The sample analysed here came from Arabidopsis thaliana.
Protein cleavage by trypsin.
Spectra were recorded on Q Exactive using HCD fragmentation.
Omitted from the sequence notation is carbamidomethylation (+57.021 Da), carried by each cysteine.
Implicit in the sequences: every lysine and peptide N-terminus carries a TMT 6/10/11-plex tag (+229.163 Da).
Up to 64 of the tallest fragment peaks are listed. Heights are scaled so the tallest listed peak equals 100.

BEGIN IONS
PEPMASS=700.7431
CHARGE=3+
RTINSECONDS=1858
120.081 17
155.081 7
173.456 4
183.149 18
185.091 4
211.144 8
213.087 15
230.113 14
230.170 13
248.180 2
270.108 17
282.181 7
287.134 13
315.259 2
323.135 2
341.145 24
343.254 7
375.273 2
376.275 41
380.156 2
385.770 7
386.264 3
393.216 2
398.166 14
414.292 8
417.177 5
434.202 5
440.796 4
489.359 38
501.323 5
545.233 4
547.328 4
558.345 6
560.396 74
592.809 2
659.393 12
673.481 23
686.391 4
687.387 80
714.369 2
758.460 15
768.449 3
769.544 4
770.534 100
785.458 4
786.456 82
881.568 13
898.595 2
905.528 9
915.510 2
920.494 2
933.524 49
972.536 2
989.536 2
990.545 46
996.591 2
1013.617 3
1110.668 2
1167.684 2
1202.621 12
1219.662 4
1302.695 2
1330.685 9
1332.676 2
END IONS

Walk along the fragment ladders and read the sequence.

Precursor at m/z 700.7431 and 3+, hence neutral mass 2099.207 Da.

y fragments, read from the C-terminus, starting with one water and one proton (19.018):
y1 376.275: +357.257 = K(+229.16)
y2 489.359: +113.084 = L/I
y3 560.396: +71.037 = A
y4 673.481: +113.085 = L/I
y5 770.534: +97.053 = P
y6 898.595: +128.061 = Q
y7 1013.617: +115.022 = D
y8 1110.668: +97.051 = P
y9 1167.684: +57.016 = G
End of the y ladder to MH+: 932.53 = an unread stretch

We read the b series from the N-terminus, starting from a proton (1.007):
b1 343.254: +342.247 = L/I with the terminal +229.16
b2 414.292: +71.038 = A
b3 501.323: +87.031 = S
b4 558.345: +57.022 = G
b5 687.387: +129.042 = E
b6 786.456: +99.069 = V
b7 933.524: +147.068 = F
b8 990.545: +57.021 = G
b10 1202.621: +212.076 = tentatively D + P, order unknown
b11 1330.685: +128.064 = Q

The assignment is LASGEVFGPDQPIALK, and calculation gives its mass as 2099.203 Da. The masses do not tell L from I, so that choice is not read from the ladders.

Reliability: 99%
Explained peaks: 120.08 -> imm(F); 155.08 -> internal-GP; 183.15 -> internal-PI-CO; 185.09 -> internal-PD-CO; 211.14 -> internal-PI; 213.09 -> internal-PD; 230.17 -> tag ion; 270.11 -> internal-GPD; 282.18 -> internal-PIA; 315.26 -> a1; 341.15 -> internal-PDQ; 343.25 -> b1; 376.28 -> y1; 385.77 -> y5 2+; 398.17 -> internal-GPDQ; 414.29 -> b2; 417.18 -> internal-FGPD; 489.36 -> y2; 501.32 -> b3; 547.33 -> y8-NH3 2+; 558.35 -> b4; 560.40 -> y3; 659.39 -> a5; 673.48 -> y4; 687.39 -> b5; 758.46 -> a6; 768.45 -> b6-H2O; 770.53 -> y5; 786.46 -> b6; 881.57 -> y6-NH3; 898.60 -> y6; 905.53 -> a7; 915.51 -> b7-H2O; 933.52 -> b7; 972.54 -> b8-H2O; 990.55 -> b8; 996.59 -> y7-NH3; 1013.62 -> y7; 1110.67 -> y8; 1167.68 -> y9; 1202.62 -> b10; 1302.70 -> a11; 1330.69 -> b11